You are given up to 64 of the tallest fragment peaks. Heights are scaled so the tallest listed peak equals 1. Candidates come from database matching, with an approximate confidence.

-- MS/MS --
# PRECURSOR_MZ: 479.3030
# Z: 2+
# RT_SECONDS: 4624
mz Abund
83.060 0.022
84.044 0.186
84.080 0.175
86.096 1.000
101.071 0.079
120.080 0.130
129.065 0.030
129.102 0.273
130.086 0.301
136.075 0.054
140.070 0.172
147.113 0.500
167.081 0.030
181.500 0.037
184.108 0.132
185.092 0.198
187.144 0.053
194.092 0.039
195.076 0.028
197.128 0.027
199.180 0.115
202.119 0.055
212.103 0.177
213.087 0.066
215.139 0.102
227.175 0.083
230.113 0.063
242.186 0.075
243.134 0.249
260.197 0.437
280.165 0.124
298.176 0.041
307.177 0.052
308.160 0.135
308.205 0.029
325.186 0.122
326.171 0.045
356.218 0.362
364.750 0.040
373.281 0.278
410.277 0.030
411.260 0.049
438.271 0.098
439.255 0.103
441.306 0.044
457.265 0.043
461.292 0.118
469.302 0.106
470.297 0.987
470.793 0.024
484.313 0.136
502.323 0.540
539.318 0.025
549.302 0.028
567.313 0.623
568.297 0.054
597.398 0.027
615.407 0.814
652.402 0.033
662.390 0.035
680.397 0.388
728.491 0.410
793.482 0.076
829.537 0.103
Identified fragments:
147.113: y1
260.197: y2
373.281: y3
502.323: y4
615.407: y5
308.205: y5^2
728.491: y6
364.750: y6^2
829.537: y7
230.113: b2
129.102: y1-H2O
130.086: y1-NH3
242.186: y2-H2O
484.313: y4-H2O
597.398: y5-H2O
212.103: b2-H2O
213.087: b2-NH3
325.186: b3-H2O
326.171: b3-NH3
438.271: b4-H2O
439.255: b4-NH3
567.313: b5-H2O
568.297: b5-NH3
680.397: b6-H2O
793.482: b7-H2O
101.071: a1
202.119: a2
470.297: p-H2O^2
470.793: p-NH3^2
187.144: internal TI-CO
197.128: internal TI-H2O
199.180: internal IL-CO
215.139: internal TI
227.175: internal IL
243.134: internal LE
356.218: internal ILE
457.265: internal TILE
469.302: internal ILEI
84.044: imm(E-H2O)
84.080: imm(K-NH3)
86.096: imm(L/I)
Best hit: QTILEILK
Assignment confidence: 99%
Modifications: none
Elemental formula: C44H80N10O13
Theoretical neutral mass: 956.5906 Da
Mass error: +0.8 ppm
Matched intensity: 86%
Cleavages seen: 7 of 7
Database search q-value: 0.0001
Organism: Pisum sativum
Precursor neutral mass: 956.591 Da
Order taken from the database: none

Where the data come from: Biological source: Lathyrus oleraceus. Sample conditions: material: chloroplast membrane fraction; extract: sucrose gradient membrane fraction, in-gel tryptic digest. The peptides come from proteins digested with trypsin. The instrument in this experiment was Orbitrap Eclipse.